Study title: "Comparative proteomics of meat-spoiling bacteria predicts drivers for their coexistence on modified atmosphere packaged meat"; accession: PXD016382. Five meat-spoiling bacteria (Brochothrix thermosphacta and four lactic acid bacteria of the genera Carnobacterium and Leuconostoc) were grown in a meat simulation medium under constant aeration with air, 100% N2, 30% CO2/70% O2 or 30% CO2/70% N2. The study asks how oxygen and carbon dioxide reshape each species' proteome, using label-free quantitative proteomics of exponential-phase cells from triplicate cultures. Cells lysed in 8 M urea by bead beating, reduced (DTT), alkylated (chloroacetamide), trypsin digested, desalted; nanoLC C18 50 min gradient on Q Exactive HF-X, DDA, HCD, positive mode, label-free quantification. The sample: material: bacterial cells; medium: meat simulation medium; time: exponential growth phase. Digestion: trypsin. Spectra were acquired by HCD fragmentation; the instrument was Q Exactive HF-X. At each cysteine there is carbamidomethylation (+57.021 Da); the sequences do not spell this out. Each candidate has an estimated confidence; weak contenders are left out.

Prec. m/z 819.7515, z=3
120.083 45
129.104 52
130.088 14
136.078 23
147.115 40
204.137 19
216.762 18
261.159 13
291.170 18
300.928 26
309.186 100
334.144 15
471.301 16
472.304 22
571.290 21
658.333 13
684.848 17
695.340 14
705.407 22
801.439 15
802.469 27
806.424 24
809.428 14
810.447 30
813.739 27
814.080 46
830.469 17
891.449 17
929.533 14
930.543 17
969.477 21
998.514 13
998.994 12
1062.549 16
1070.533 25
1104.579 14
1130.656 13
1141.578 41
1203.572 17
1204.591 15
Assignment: EGFKDVGQLDGGIATYGKDEMVK
How sure: 0.90
Chemical formula: C107H169N27O37S; Mass error: +17.6 ppm; Bonds covered: 10 of 22; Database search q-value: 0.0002; Protein's organism: Brochothrix thermosphacta; Residues whose order the peaks leave open: E1-F3, D5-V6, G7-D10, G17-V22
Fragment ions: 129.104 y1-H2O | 814.080 parent-NH3³⁺ | 120.083 imm(F) | 1141.578 y10 | 147.115 y1 | 813.739 parent-H2O³⁺ | 1070.533 y9 | 806.424 y7 | 136.078 imm(Y) | 571.290 y10²⁺ | 969.477 y8 | 891.449 y17²⁺ | 1203.572 b12 | 684.848 y13²⁺ | 1062.549 y20²⁺ | 334.144 b3 | 130.088 y1-NH3 | 998.514 y19²⁺ | 658.333 b6-H2O